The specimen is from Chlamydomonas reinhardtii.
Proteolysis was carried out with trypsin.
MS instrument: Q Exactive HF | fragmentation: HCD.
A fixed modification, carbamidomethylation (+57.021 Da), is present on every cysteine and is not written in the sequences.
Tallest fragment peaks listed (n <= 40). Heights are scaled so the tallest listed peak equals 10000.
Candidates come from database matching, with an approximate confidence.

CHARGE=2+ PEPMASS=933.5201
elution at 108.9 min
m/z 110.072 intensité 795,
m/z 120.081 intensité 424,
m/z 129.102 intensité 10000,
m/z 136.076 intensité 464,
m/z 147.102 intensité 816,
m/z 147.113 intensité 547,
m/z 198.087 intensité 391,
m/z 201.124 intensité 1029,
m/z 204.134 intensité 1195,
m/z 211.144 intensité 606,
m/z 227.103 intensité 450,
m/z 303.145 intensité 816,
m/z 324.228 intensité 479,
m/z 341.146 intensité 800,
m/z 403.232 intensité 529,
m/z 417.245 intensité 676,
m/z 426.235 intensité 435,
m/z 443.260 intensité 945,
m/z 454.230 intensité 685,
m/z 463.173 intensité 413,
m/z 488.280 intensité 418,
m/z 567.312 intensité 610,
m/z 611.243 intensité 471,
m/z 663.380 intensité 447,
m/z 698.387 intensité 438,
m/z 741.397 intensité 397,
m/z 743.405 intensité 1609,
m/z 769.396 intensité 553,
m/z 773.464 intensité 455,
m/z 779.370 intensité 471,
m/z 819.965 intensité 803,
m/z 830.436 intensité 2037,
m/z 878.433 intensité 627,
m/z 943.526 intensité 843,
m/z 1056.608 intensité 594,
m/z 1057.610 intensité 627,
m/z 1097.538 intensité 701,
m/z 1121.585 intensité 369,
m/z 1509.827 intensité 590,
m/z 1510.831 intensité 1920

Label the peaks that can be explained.
147.113  y1 +K
204.134  y2 +G
417.245  y5 +GGV
488.280  y6 +A
743.405  y9 +PSA
830.436  y10 +S
943.526  y11 +I
1056.608  y12 +L
1509.827  y16
129.102  y1-H2O
201.124  a2
341.146  int. PEN
454.230  int. PENL
567.312  int. PENLL
1057.610  y12 isotope

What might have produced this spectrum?
DIKPENLLISPSAAGGVGK
Posterior probability: 99%

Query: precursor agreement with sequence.
m/z (calc) = 933.5202; error = -0.1 ppm.

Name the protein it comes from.
Protein kinase domain-containing protein (CHLRE_12g538300v5, A0A2K3D5B0), residues 144 to 162 (other genes whose proteins hold it: 1).

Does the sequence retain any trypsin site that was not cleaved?
No site was missed.